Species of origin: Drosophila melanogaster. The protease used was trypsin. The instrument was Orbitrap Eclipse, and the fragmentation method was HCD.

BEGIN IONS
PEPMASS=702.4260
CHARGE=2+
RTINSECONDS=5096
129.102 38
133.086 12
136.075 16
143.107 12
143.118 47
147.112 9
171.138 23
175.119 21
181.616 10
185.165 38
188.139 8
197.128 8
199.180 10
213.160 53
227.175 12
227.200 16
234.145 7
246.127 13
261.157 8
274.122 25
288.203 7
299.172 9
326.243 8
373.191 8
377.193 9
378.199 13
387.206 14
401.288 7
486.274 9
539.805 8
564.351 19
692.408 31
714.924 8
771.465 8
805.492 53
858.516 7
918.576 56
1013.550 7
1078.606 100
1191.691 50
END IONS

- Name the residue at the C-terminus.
  The residue is arginine (R).

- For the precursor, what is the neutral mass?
  (m/z − 1.00728) × 2 = 1402.837 Da.

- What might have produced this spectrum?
  VLIC(+57.02)LLQYIIR [99%]

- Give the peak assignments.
  136.075 imm Y
175.119 y1
185.165 a2
199.180 LI-CO internal
213.160 b2
227.175 LI internal
246.127 IC(+57.02)-CO internal
274.122 IC(+57.02) internal
288.203 y2
326.243 b3
387.206 LIC(+57.02) internal
401.288 y3
486.274 b4
539.805 y8++
564.351 y4
692.408 y5
805.492 y6
918.576 y7
1078.606 y8
1191.691 y9

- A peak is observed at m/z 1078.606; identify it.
  That peak, m/z 1078.606, is y8: the last 8 residues (CLLQYIIR), charge 1+.

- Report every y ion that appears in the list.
  y1, y2, y3, y4, y5, y6, y7, y8 and y9.